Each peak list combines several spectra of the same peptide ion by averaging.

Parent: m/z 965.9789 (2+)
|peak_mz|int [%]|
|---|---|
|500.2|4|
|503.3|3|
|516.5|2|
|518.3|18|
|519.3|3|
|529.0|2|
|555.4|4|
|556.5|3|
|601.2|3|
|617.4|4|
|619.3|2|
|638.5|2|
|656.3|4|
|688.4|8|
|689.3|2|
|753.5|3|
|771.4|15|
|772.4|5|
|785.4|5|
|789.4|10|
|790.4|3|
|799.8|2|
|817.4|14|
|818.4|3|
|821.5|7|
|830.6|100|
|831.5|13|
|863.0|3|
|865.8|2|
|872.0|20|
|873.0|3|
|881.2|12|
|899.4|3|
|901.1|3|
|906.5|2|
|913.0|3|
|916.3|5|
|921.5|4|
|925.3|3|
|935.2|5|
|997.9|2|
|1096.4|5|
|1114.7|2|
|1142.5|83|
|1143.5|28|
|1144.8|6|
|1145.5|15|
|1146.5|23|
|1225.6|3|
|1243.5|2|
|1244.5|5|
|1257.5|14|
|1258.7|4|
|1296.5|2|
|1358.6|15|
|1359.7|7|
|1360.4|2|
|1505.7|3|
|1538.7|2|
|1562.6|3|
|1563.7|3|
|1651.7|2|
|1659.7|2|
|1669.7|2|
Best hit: LGTPGFTDPEVEANGAISR
Match confidence: almost certain
Elemental formula: C83H131N23O30
Matched intensity: 73%
Bonds covered: 13 of 18
Protein: Glutamate--cysteine ligase (gcs1, Q09768)
Residues: 207-225
Residues the ladder does not order: L1-G2, P9-E10, G15-I17, S18-R19
Ions assigned: 503.3 -> y(5)+, 555.4 -> b(6)-H2O+, 617.4 -> y(6)+, 656.3 -> b(7)-H2O+, 688.4 -> y(7)+, 689.3 -> y(7)+ isotope, 753.5 -> y(14)++, 771.4 -> b(8)-H2O+, 772.4 -> b(8)-H2O+ isotope, 789.4 -> b(8)+, 790.4 -> b(8)+ isotope, 817.4 -> y(8)+, 818.4 -> y(8)+ isotope, 830.6 -> y(16)++, 872.0 -> y(17)-H2O++, 881.2 -> y(17)++, 899.4 -> y(9)-NH3+, 916.3 -> y(9)+, 1096.4 -> b(11)-H2O+, 1142.5 -> y(11)+, 1143.5 -> y(11)+ isotope, 1225.6 -> b(12)-H2O+, 1243.5 -> b(12)+, 1257.5 -> y(12)+, 1258.7 -> y(12)+ isotope, 1296.5 -> b(13)-H2O+, 1358.6 -> y(13)+, 1359.7 -> y(13)+ isotope, 1505.7 -> y(14)+, 1538.7 -> b(16)-H2O+, 1562.6 -> y(15)+, 1563.7 -> y(15)+ isotope, 1651.7 -> b(17)-H2O+, 1659.7 -> y(16)+, 1669.7 -> b(17)+

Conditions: Biological source: Schizosaccharomyces pombe. Precursor fragmentation: CID. MS2 resolution: low (0.5 m/z tolerance).